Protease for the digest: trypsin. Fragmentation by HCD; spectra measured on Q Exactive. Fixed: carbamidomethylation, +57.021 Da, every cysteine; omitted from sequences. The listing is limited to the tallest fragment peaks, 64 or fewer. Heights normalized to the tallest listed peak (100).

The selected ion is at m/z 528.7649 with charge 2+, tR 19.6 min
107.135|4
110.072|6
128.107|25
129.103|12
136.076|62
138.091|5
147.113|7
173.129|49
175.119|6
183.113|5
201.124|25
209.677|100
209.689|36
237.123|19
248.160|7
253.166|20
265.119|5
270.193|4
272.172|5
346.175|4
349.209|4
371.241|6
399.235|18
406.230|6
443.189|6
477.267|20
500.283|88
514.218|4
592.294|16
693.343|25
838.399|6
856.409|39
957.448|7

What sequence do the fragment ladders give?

The precursor sits at m/z 528.7649 with charge 2+, so the neutral mass is 1055.515 Da.

y ladder, starting at 19.018 for water plus a proton, read from the C-terminus:
y1 147.113: +128.095 = K
y2 248.160: +101.047 = T
y3 349.209: +101.049 = T
y4 406.230: +57.021 = G
y5 477.267: +71.037 = A
y6 592.294: +115.027 = D
y7 693.343: +101.049 = T
y8 856.409: +163.066 = Y
y9 957.448: +101.039 = T
From the end of the y ladder to the whole peptide (MH+): 99.07 = V

Matched peptide: VTYTDAGTTK. Calculated mass: 1055.514 Da.

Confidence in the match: almost certain
Peak annotations:
| m/z | ion |
|---|---|
| 129.103 | y1-H2O |
| 136.076 | imm(Y) |
| 147.113 | y1 |
| 173.129 | a2 |
| 183.113 | b2-H2O |
| 201.124 | b2 |
| 237.123 | int TY-CO |
| 248.160 | y2 |
| 265.119 | int TY |
| 346.175 | b3-H2O |
| 349.209 | y3 |
| 406.230 | y4 |
| 477.267 | y5 |
| 592.294 | y6 |
| 693.343 | y7 |
| 838.399 | y8-H2O |
| 856.409 | y8 |
| 957.448 | y9 |